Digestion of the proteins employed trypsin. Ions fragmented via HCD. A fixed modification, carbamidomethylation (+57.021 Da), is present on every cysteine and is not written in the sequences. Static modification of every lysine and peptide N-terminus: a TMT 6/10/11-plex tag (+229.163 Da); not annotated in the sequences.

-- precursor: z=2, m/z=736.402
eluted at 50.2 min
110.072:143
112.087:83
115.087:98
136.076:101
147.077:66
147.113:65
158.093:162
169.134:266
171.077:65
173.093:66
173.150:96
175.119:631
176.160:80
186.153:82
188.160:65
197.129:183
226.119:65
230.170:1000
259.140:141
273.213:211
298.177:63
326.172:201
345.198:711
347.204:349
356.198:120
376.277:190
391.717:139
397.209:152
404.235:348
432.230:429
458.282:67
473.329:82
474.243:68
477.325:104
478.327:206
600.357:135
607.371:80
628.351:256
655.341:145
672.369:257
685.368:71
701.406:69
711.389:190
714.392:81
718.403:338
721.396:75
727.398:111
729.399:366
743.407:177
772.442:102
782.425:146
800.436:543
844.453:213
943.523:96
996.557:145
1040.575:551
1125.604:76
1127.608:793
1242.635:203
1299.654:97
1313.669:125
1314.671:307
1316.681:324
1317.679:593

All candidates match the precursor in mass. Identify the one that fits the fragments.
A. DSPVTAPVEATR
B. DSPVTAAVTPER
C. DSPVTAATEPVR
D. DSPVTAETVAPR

Answer: A
b and y ions with a match: 15 for A, 12 for B, 12 for C and 12 for D.

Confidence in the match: almost certain, 99%
Annotation: 175.12 y1, 347.20 y3, 672.37 y6, 743.41 y7, 844.45 y8, 943.52 y9, 1040.58 y10, 1127.61 y11, 345.20 b1, 432.23 b2, 628.35 b4, 729.40 b5, 800.44 b6, 996.56 b8, 1125.60 b9, 158.09 y1-NH3, 259.14 y2-NH3, 655.34 y6-NH3, 711.39 b5-H2O, 782.43 b6-H2O, 404.24 a2, 600.36 a4, 701.41 a5, 772.44 a6, 727.40 prec-H2O 2+, 169.13 PV-CO internal, 173.09 TA internal, 197.13 PV internal, 298.18 PVT internal, 326.17 PVE internal, 397.21 APVE internal, 112.09 R-NH3 immonium, 230.17 intact tag